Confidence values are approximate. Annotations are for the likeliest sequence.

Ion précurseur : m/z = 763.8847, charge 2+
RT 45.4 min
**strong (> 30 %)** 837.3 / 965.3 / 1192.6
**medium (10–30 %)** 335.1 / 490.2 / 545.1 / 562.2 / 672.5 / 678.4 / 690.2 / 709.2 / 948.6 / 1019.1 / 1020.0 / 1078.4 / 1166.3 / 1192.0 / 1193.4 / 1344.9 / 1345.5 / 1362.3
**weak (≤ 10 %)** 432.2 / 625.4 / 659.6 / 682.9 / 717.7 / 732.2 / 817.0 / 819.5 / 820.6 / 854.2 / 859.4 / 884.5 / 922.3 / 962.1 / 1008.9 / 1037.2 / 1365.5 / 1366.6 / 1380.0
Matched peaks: 335.1: b2, 432.2: b3-NH3, 490.2: y4, 545.1: b4-NH3, 562.2: b4, 678.4: y11++, 690.2: b5 or y6, 819.5: y7-H2O or b6-H2O, 837.3: y7, 965.3: y8, 1037.2: b8, 1078.4: y9, 1166.3: b9, 1192.6: y10, 1193.4: y10 M+1
ID: (cam)-NYNLQM(ox)SLETLK
Estimated confidence: 70%
Alternative assignments: something unlisted - 30%
Observed mass: 1525.755 Da

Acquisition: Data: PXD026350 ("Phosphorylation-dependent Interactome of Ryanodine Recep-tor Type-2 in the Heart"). Sample organism: Mus musculus. Sample conditions: material: heart ventricle lysate. enzyme=trypsin. Fragment spectra were generated by CID and measured on LTQ Orbitrap Discovery. MS2 resolution: low (0.5 m/z tolerance).